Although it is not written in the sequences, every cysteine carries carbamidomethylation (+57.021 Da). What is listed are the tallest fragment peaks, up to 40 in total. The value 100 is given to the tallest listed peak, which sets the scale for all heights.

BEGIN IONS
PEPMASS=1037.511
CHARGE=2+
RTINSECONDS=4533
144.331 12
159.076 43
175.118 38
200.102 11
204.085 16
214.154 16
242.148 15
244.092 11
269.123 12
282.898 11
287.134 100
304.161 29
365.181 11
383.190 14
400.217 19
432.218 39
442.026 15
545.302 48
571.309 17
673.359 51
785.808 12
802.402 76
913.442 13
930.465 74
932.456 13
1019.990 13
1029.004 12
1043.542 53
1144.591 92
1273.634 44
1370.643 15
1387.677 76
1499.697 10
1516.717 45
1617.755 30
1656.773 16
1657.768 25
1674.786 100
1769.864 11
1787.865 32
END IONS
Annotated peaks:
b3: 287.134
y14: 1674.786
y9: 1144.591
y11: 1387.677
y6: 802.402
y7: 930.465
y8: 1043.542
y5: 673.359
y4: 545.302
y12: 1516.717
y10: 1273.634
b2: 159.076
y3: 432.218
y1: 175.118
y15: 1787.865
y13: 1617.755
y2: 304.161
y14-NH3: 1657.768
b4: 400.217
internal QL-CO: 214.154
y14-H2O: 1656.773
y11-NH3: 1370.643
internal QL: 242.148
b4-NH3: 383.190
y7-NH3: 913.442
b3-H2O: 269.123
internal AQ: 200.102
y15-H2O: 1769.864
internal EN: 244.092
y12-NH3: 1499.697
Match: SAQLGTENETLQEQLQER
Match confidence: fairly confident, 90%
Other candidates: none in contention
Mods: none
Formula: C84H140N26O35
Calculated monoisotopic mass: 2072.9974 Da
Matched intensity: 90%
Bonds covered: 16 of 17
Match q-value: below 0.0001
Protein match: Golgin A4 (GOLGA4, A0A671YR02)
Protein positions: 373-390
Species: Sparus aurata
Order not fixed by the main ion series: S1-A2

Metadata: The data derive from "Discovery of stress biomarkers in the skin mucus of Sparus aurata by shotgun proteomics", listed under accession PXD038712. Taxonomy: Sparus aurata. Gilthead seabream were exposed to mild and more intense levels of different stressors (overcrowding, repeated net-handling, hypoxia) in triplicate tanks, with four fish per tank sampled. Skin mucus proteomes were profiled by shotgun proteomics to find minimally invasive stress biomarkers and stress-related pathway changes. Experimental condition: material: skin mucus; treatment: hypoxia. The proteins underwent trypsin digestion. The spectra were recorded on Q Exactive.